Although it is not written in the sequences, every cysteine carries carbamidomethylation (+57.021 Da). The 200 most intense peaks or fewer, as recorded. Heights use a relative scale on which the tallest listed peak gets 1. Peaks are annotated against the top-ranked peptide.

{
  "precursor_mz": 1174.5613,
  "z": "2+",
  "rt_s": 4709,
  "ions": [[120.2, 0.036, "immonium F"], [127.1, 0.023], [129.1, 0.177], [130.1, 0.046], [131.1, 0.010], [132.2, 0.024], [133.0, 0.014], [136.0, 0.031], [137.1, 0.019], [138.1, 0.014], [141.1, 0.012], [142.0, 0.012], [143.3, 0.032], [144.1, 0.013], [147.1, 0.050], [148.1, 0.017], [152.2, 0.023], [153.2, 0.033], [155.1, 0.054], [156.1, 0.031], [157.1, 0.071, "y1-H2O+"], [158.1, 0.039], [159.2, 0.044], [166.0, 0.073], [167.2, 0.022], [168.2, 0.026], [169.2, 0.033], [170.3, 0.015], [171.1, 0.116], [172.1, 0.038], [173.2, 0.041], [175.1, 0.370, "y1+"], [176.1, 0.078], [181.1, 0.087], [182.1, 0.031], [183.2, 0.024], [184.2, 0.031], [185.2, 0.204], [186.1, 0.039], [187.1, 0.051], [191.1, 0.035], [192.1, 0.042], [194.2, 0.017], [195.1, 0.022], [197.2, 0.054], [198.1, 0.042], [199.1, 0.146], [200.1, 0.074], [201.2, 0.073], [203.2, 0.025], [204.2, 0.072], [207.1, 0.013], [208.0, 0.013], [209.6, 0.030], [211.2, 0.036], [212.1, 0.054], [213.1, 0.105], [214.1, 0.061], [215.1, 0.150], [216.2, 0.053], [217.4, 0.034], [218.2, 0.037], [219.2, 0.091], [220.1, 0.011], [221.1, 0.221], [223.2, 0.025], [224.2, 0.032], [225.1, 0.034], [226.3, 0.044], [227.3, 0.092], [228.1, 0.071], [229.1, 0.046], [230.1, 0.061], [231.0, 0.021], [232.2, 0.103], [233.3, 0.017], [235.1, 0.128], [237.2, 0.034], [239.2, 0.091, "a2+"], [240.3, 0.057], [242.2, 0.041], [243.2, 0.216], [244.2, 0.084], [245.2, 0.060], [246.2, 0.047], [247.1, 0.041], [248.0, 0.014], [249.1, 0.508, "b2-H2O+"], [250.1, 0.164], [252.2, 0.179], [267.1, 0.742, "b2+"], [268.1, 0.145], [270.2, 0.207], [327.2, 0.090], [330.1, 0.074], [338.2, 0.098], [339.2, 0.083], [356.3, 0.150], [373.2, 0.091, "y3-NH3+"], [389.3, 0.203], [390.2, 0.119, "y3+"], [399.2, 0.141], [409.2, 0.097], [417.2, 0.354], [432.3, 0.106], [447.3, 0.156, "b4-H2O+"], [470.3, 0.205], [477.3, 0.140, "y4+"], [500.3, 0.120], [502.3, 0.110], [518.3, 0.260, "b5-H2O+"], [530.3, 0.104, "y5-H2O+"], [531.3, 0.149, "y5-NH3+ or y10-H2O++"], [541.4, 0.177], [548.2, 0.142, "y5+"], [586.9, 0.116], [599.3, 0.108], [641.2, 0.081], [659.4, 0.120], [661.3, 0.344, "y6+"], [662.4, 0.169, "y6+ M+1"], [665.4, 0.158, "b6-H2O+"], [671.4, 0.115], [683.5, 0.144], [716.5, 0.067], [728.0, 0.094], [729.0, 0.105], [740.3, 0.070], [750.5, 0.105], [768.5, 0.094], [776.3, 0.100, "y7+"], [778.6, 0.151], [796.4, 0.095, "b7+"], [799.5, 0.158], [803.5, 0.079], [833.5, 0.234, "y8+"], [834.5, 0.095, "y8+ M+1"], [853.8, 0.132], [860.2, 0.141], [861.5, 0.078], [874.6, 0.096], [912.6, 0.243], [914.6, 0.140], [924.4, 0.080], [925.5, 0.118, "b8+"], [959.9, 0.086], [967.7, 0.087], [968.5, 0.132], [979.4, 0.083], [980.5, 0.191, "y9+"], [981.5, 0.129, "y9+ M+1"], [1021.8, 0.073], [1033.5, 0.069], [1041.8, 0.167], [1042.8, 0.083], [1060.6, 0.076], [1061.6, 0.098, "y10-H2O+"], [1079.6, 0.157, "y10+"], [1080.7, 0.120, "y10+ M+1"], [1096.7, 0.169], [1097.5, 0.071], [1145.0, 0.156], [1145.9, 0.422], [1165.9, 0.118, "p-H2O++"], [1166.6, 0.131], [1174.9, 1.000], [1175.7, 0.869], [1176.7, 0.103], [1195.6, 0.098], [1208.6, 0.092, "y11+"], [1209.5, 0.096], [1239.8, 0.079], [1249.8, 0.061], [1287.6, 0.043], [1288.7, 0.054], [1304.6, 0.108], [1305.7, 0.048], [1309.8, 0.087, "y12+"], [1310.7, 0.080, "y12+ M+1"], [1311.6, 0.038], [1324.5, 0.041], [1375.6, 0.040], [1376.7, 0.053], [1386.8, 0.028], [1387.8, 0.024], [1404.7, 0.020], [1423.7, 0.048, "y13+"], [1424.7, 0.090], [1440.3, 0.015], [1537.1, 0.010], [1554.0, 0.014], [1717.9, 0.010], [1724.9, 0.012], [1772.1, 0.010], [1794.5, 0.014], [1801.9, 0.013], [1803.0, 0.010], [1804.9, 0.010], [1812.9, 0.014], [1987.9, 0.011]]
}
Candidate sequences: {"EHPTAFIENTEVFGDLASSQR": "99%"}
Mods: none
Molecular formula: C102H154N28O36
Monoisotopic mass: 2347.1081 Da
Mass error: -0.0 ppm
Share of listed intensity explained: 27%
Cleavages seen: 14 of 20
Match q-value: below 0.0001
Order not fixed by the main ion series: E1-H2, P3-I7, S19-Q20

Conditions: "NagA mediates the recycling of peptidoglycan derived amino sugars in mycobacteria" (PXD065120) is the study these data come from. Derived from Mycolicibacterium smegmatis. Conditions of this sample: material: whole cells; medium: Middlebrook 7H9; time: mid-exponential phase (OD600 0.8); genotype: wild type. Peptides were produced with trypsin as the protease. Acquisition instrument: Orbitrap Fusion. The fragment scans are low resolution (about ±0.5 m/z).